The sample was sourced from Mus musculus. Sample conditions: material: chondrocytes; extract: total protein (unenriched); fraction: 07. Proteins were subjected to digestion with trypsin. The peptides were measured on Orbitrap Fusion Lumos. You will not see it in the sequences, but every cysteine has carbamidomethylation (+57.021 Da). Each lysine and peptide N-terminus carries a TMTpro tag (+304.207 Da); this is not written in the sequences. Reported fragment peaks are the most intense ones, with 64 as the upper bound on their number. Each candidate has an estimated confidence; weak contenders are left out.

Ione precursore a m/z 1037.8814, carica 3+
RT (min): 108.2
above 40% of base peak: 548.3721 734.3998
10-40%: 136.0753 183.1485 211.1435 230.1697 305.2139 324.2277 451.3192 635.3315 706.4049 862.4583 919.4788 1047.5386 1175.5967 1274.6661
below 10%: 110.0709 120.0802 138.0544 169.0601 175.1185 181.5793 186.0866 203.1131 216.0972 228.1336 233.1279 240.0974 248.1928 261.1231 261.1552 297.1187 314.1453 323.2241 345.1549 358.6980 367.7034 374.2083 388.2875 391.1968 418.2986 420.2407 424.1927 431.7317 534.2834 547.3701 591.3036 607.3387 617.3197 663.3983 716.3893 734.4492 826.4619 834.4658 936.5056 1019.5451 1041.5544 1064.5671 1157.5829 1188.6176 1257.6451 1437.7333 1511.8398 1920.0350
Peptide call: DNTVQGQQVYYPIIFSQYDPK [0.99]
Modifications: only the fixed ones; Elemental formula: C131[13C]14H217N29[15N]4O42; Mass error: +0.4 ppm; Explained intensity: 84%; Backbone bonds with an ion: 17 of 20; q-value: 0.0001; Source protein: Chondroitin sulfate synthase 3 (Chsy3, Q5DTK1); Protein's organism: Mus musculus; Neutral mass: 3110.622 Da; Order not shown by the fragments: P12-I14, S16-Q17
Peak identities:
120.0802,immonium F
136.0753,immonium Y
183.1485,internal PI-CO
186.0866,internal QG
211.1435,internal PI
216.0972,internal NT
228.1336,internal VQ
233.1279,internal YP-CO
261.1231,internal YP
305.2139,whole tag
314.1453,internal QGQ
324.2277,internal PII
374.2083,internal YPI
391.1968,internal QVY
420.2407,b1
451.3192,y1
534.2834,b2
548.3721,y2
607.3387,a3
617.3197,b3-H2O
635.3315,b3
663.3983,y3
706.4049,a4
716.3893,b4-H2O
734.3998,b4
826.4619,y4
834.4658,a5
862.4583,b5
919.4788,b6
936.5056,y5-H2O
1019.5451,a7
1041.5544,y6
1047.5386,b7
1157.5829,b8-H2O
1175.5967,b8
1188.6176,y7
1257.6451,b9-NH3
1274.6661,b9
1437.7333,b10
1511.8398,y10